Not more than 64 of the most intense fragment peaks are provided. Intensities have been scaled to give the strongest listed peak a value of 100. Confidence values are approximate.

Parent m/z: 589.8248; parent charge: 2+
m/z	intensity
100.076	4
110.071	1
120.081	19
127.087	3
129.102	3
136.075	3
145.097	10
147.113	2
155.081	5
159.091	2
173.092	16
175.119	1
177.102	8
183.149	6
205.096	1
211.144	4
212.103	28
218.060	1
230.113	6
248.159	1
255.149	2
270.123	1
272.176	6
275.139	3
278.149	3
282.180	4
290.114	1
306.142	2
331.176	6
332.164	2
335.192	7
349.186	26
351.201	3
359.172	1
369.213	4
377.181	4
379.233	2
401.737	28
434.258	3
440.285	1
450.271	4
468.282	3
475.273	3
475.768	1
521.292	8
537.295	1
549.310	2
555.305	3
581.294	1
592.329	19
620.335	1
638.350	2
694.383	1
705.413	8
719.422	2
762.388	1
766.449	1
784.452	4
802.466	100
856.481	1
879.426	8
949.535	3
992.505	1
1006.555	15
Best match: ATGFPIASVSTK
Confidence: 99%
Mods: none
Calculated mass: 1177.6343 Da
Precursor error: +0.6 ppm
Observed mass: 1177.635 Da
Order taken from the database: A1-T2
Interpreted peaks: 147.113 = y1; 248.159 = y2; 335.192 = y3; 434.258 = y4; 521.292 = y5; 592.329 = y6; 705.413 = y7; 802.466 = y8; 401.737 = y8++; 949.535 = y9; 475.273 = y9++; 1006.555 = y10; 173.092 = b2; 230.113 = b3; 377.181 = b4; 129.102 = y1-H2O; 784.452 = y8-H2O; 155.081 = b2-H2O; 212.103 = b3-H2O; 359.172 = b4-H2O; 145.097 = a2; 349.186 = a4; 177.102 = internal GF-CO; 183.149 = internal PI-CO; 205.096 = internal GF; 211.144 = internal PI; 282.180 = internal PIA; 306.142 = internal TGF; 369.213 = internal PIAS; 468.282 = internal PIASV; 120.081 = immonium F

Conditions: The origin of the sample is Akkermansia muciniphila ATCC BAA-835. Experimental condition: strain: MucT (ATCC BAA-835); material: cells; medium: basal medium; treatment: vehicle control; time: 21 h. The enzyme used for digestion was trypsin. Tandem mass spectra were obtained on Orbitrap Exploris 480 by means of HCD fragmentation.